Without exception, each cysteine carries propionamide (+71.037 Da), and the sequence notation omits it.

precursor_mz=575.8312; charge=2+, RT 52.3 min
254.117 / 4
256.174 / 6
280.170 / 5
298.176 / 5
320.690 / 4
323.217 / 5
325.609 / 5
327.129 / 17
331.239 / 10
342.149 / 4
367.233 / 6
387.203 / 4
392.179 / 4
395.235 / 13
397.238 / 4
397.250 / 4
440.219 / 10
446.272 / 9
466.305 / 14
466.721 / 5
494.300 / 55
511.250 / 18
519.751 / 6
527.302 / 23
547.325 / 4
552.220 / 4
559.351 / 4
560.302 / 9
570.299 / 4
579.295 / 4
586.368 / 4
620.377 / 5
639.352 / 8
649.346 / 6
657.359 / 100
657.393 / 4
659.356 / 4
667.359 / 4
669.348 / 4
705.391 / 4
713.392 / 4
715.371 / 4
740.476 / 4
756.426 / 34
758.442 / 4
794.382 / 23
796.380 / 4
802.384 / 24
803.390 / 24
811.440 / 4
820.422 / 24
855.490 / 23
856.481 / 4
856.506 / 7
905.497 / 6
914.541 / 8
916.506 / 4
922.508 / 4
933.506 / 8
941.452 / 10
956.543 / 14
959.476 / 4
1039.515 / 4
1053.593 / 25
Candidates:
1) PPTVVPGGDLAK	99%
Mods: none
Molecular formula: C52H87N13O16
Matched intensity: 60%
Bonds covered: 9 of 11
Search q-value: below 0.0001
Neutral mass: 1149.648 Da
Termini: one end was not made by the enzyme
Order taken from the database: A11-K12
Marked peaks:
254.117 / 4 (unknown)
256.174 / 6 (unknown)
280.170 / 5 (unknown)
298.176 / 5 (internal PTV)
320.690 / 4 (unknown)
323.217 / 5 (unknown)
325.609 / 5 (unknown)
327.129 / 17 (internal PGGD)
331.239 / 10 (y(3))
342.149 / 4 (unknown)
367.233 / 6 (a(4))
387.203 / 4 (unknown)
392.179 / 4 (unknown)
395.235 / 13 (b(4))
397.238 / 4 (unknown)
397.250 / 4 (unknown)
440.219 / 10 (unknown)
446.272 / 9 (unknown)
466.305 / 14 (a(5))
466.721 / 5 (unknown)
494.300 / 55 (b(5))
511.250 / 18 (internal PGGDLA)
519.751 / 6 (unknown)
527.302 / 23 (y(11) 2+)
547.325 / 4 (unknown)
552.220 / 4 (unknown)
559.351 / 4 (unknown)
560.302 / 9 (y(6))
570.299 / 4 (unknown)
579.295 / 4 (unknown)
586.368 / 4 (unknown)
620.377 / 5 (unknown)
639.352 / 8 (y(7)-H2O)
649.346 / 6 (unknown)
657.359 / 100 (y(7))
657.393 / 4 (unknown)
659.356 / 4 (unknown)
667.359 / 4 (unknown)
669.348 / 4 (unknown)
705.391 / 4 (b(8))
713.392 / 4 (unknown)
715.371 / 4 (unknown)
740.476 / 4 (unknown)
756.426 / 34 (y(8))
758.442 / 4 (unknown)
794.382 / 23 (unknown)
796.380 / 4 (unknown)
802.384 / 24 (unknown)
803.390 / 24 (unknown)
811.440 / 4 (unknown)
820.422 / 24 (b(9))
855.490 / 23 (y(9))
856.481 / 4 (unknown)
856.506 / 7 (unknown)
905.497 / 6 (unknown)
914.541 / 8 (unknown)
916.506 / 4 (unknown)
922.508 / 4 (unknown)
933.506 / 8 (b(10))
941.452 / 10 (unknown)
956.543 / 14 (y(10))
959.476 / 4 (unknown)
1039.515 / 4 (unknown)
1053.593 / 25 (y(11))

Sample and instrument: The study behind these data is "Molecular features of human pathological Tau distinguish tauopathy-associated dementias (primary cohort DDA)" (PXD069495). The sample was taken from Homo sapiens. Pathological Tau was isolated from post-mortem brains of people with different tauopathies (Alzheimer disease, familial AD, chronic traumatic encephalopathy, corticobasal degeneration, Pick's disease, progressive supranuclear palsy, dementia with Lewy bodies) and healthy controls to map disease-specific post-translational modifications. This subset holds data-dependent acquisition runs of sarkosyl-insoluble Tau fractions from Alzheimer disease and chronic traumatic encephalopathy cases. Sample conditions: material: cerebral cortex; clinical group: Alzheimer disease; extract: sarkosyl-insoluble fraction. Digested with trypsin. Tandem mass spectra were obtained on timsTOF Pro.